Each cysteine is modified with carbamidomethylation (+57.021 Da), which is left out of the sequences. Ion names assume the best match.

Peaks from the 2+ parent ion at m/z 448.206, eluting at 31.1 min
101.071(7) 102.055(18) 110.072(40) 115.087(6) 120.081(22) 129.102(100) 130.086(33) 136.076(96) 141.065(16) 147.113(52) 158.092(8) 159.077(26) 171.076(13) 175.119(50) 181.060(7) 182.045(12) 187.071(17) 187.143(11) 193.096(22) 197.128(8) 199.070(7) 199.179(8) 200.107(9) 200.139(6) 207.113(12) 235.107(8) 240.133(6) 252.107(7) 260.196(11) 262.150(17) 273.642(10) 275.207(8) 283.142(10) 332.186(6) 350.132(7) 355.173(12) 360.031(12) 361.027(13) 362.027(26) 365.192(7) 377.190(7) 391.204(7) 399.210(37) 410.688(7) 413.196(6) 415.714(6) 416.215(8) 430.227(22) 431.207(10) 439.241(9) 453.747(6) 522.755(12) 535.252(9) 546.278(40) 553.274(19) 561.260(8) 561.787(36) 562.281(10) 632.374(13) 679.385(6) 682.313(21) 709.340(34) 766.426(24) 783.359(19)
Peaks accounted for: Y immonium (136.076), y1 (175.119), y4 (546.278), H immonium (110.072), y3 (399.210), y5 (709.340), a2 (159.077), F immonium (120.081), E immonium (102.055), b2 (187.071), y2 (262.150), y5++ (355.173), y4++ (273.642), y1-NH3 (158.092), y6-H2O++ (410.688), b3 (350.132)
Potential peptides: {"GEYFHSR": "99%"}
Mods: none
Molecular formula: C40H54N12O12
Bond coverage: 5 of 6
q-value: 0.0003
Source protein: Flavin-containing monooxygenase 1 (Fmo1, P50285)
Position in protein: 168-174
Measured neutral mass: 894.397 Da
Order not shown by the fragments: G1-E2

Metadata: The sample is from Mus musculus. Recorded for this sample: genotype: wild type; material: intestine; extract: integral membrane fraction (carbonate-extracted); time: adult. The digest was prepared with trypsin.